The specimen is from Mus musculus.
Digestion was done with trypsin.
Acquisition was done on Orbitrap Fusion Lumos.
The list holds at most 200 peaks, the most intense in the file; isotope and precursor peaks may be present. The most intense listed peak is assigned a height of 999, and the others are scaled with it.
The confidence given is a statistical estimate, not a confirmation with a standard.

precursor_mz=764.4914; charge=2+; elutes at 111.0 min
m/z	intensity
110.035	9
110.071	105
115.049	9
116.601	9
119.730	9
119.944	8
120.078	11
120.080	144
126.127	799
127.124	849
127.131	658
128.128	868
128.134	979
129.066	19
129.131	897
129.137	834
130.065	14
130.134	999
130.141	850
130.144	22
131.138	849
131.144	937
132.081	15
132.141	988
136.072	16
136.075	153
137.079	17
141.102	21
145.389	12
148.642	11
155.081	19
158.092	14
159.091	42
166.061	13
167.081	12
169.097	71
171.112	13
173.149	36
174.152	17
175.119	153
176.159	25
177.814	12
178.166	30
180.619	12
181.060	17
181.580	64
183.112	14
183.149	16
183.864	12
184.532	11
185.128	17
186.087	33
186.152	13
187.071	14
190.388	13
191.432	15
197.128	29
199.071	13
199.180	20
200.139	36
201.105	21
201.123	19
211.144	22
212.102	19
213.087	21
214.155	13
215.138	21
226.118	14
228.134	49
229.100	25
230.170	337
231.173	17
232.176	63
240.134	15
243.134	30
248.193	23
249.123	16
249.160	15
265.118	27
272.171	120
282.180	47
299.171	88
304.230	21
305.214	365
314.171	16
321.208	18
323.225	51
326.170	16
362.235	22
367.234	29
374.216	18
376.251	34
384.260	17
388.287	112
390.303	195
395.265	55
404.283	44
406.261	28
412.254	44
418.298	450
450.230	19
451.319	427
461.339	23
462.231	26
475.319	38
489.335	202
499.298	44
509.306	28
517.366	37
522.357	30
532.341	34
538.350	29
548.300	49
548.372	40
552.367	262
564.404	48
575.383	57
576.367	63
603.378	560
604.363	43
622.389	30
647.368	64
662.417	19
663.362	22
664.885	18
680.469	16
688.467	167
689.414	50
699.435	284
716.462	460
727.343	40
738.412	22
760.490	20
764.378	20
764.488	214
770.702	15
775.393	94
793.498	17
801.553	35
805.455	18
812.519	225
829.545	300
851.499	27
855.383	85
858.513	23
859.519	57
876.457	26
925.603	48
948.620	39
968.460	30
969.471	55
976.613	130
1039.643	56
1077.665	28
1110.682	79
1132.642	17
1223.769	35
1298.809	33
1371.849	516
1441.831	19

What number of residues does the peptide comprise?
8 residues in total.

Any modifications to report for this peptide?
Yes, this peptide carries a TMTpro tag on the N-terminus and a TMTpro tag on K8.

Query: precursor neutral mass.
M = (m/z − 1.00728) × 2 = 1526.968 Da.

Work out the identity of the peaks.
| m/z | ion |
|---|---|
| 451.32 | y1 |
| 552.37 | y2 |
| 699.44 | y3 |
| 812.52 | y4 |
| 925.60 | y5 |
| 1039.64 | y6 |
| 1110.68 | y7 |
| 418.30 | b1 |
| 489.34 | b2 |
| 603.38 | b3 |
| 716.46 | b4 |
| 829.55 | b5 |
| 976.61 | b6 |
| 1077.67 | b7 |
| 390.30 | a1 |
| 461.34 | a2 |
| 575.38 | a3 |
| 688.47 | a4 |
| 801.55 | a5 |
| 948.62 | a6 |
| 764.49 | parent(2+) |
| 158.09 | int(AN-28) |
| 186.09 | int(AN) |
| 200.14 | int(NI-28) |
| 228.13 | int(NI) |
| 249.12 | int(FT) |
| 299.17 | int(ANI) |
| 412.25 | int(ANIL) |
| 120.08 | Imm-F |
| 305.21 | whole tag |
| 126.13 | reporter |
| 127.12 | reporter |
| 127.13 | reporter |
| 128.13 | reporter |
| 128.13 | reporter |
| 129.13 | reporter |
| 129.14 | reporter |
| 130.13 | reporter |
| 130.14 | reporter |
| 130.14 | reporter |
| 131.14 | reporter |
| 131.14 | reporter |
| 132.14 | reporter |

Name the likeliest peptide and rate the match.
[TMTpro]-LANILFTK[TMTpro]
Match confidence: 99%
Likely co-fragmented peptide: [TMTpro]-AIAELGIYPAVDPLDSTSR, charge 3, m/z 764.75; its peaks: y1 175.12, y4 450.23, b4 689.41, y7 775.39, b6 859.52